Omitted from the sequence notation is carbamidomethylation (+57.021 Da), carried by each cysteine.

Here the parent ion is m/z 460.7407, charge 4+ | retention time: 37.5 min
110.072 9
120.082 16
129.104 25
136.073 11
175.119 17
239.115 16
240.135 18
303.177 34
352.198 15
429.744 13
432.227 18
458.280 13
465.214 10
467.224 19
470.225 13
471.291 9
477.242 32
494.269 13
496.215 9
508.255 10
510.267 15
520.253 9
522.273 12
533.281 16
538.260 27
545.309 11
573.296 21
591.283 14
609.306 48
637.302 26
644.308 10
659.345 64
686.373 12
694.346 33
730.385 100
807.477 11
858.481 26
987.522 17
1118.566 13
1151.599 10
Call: THLDAALMEKANLEQR
Est. probability: 99%
Modifications: none | Theoretical neutral mass: 1838.9309 Da | Share of listed intensity explained: 61% | Bond coverage: 14 of 15 | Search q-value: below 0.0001 | Observed mass: 1838.934 Da | Residues whose order the peaks leave open: T1-H2
Explained peaks: imm(H) at 110.072 | y1 at 175.119 | b2 at 239.115 | y2 at 303.177 | b3 at 352.198 | y7^2+ at 429.744 | y3 at 432.227 | b4 at 467.224 | y8^2+ at 494.269 | a5 at 510.267 | b5-H2O at 520.253 | b5 at 538.260 | y4 at 545.309 | b6-H2O at 591.283 | b6 at 609.306 | y5 at 659.345 | y6 at 730.385 | y7 at 858.481 | y8 at 987.522 | y9 at 1118.566

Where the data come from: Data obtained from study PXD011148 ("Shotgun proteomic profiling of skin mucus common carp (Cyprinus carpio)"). Sample from Cyprinus carpio. The peptides come from proteins digested with trypsin. The measurements were made on TripleTOF 5600.